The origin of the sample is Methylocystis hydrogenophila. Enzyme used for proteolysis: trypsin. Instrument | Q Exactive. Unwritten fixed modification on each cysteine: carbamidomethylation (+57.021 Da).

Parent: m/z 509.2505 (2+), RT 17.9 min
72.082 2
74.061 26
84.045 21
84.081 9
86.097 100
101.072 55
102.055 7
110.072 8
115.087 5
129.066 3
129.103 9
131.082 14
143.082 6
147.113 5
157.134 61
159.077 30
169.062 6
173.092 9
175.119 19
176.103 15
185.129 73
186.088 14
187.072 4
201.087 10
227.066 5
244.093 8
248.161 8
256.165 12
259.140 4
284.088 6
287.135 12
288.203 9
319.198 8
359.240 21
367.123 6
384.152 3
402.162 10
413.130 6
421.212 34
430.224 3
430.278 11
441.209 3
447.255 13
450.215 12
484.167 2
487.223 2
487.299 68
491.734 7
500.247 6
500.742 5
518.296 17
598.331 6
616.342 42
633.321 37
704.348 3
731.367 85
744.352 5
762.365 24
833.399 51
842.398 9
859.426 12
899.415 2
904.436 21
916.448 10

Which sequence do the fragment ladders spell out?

The neutral mass calculated from the precursor m/z 509.2505 and charge 2+ is 1016.486 Da.

For the y series, read from the C-terminus and start from water plus a proton (19.018):
y1 175.119: +156.101 = R
y2 288.203: +113.084 = L/I
y3 359.240: +71.037 = A
y4 430.278: +71.038 = A
y5 487.299: +57.021 = G
y6 616.342: +129.043 = E
y7 731.367: +115.025 = D
y8 859.426: +128.059 = Q
y9 916.448: +57.022 = G
From the final y ion to the full peptide (MH+): 101.05 = T

b series, read from the N-terminus, beginning at a proton (1.007):
b2 159.077: +158.070 = a mass that would fit A + S, or G + T
b3 287.135: +128.058 = Q
b4 402.162: +115.027 = D

The peptide matched here is TGQDEGAALR; its mass is calculated as 1016.489 Da. The masses do not tell L from I, so that choice is not read from the ladders.

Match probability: 99%
Fragment annotation: {"a1": 74.061, "immonium E-H2O": 84.045, "immonium L/I": 86.097, "immonium Q": 101.072, "immonium E": 102.055, "int AA-CO": 115.087, "int GA": 129.066, "a2": 131.082, "int AA": 143.082, "int AL-CO": 157.134, "b2": 159.077, "int EG-H2O": 169.062, "y1": 175.119, "int AL": 185.129, "int GQ": 186.088, "int EG": 187.072, "int QD": 244.093, "int AAL": 256.165, "a3": 259.140, "b3": 287.135, "y2": 288.203, "y3": 359.240, "b4-H2O": 384.152, "b4": 402.162, "y8-H2O²⁺": 421.212, "y4": 430.278, "y9-NH3²⁺": 450.215, "y5": 487.299, "precursor-H2O²⁺": 500.247, "precursor-NH3²⁺": 500.742, "y6-H2O": 598.331, "y6": 616.342, "y7": 731.367, "y8-NH3": 842.398, "y8": 859.426, "y9-NH3": 899.415, "y9": 916.448}